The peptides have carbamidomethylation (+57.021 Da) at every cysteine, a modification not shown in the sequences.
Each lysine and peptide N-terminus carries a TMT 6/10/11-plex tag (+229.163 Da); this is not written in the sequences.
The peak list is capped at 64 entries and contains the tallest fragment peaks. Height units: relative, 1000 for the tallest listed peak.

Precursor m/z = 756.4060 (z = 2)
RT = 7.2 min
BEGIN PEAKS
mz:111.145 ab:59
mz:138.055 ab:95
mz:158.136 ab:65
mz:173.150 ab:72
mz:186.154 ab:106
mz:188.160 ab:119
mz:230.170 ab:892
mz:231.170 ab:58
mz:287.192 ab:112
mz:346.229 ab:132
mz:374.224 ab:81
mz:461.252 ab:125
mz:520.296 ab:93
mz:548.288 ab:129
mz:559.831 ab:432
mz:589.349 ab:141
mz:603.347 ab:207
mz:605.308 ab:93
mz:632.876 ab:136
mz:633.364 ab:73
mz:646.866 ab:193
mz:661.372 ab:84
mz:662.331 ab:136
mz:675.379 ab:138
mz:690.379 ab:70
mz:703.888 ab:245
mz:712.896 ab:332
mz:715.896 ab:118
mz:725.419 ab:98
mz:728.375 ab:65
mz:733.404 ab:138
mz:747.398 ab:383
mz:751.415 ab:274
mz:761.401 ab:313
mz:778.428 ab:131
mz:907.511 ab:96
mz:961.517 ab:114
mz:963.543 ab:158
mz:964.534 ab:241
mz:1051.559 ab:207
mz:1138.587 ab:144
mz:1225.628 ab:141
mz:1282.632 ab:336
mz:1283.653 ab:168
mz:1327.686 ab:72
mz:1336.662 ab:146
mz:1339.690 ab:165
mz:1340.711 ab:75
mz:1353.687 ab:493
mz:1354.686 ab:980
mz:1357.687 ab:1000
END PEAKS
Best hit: GSSSGGVKSSGGS (0.99)
Mods: only the fixed ones
Chemical formula: C55[13C]8H108N16[15N]2O24
Precursor error: -1.2 ppm
Taxon: Homo sapiens
Neutral mass: 1510.797 Da
Cleavage: one end was not made by the enzyme
Order not fixed by the main ion series: none
What each peak is: 230.170 = intact tag | 287.192 = b1 | 346.229 = a2 | 374.224 = b2 | 461.252 = b3 | 520.296 = a4 | 548.288 = b4 | 559.831 = b8^2 | 589.349 = int KSSG | 603.347 = b9^2 | 605.308 = b5 | 646.866 = b10^2 | 662.331 = b6 | 675.379 = b11^2 | 703.888 = b12^2 | 733.404 = y6-H2O | 747.398 = prec-H2O^2 | 751.415 = y6 | 761.401 = b7 | 907.511 = y8 | 964.534 = y9 | 1051.559 = y10 | 1138.587 = y11 | 1225.628 = y12

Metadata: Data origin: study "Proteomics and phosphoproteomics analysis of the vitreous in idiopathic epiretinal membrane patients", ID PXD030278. In terms of species, the sample is from Homo sapiens. Sample conditions: material: vitreous humor. Enzymatic digestion was performed using trypsin. MS2 spectra: HCD, acquired on Orbitrap Exploris 480.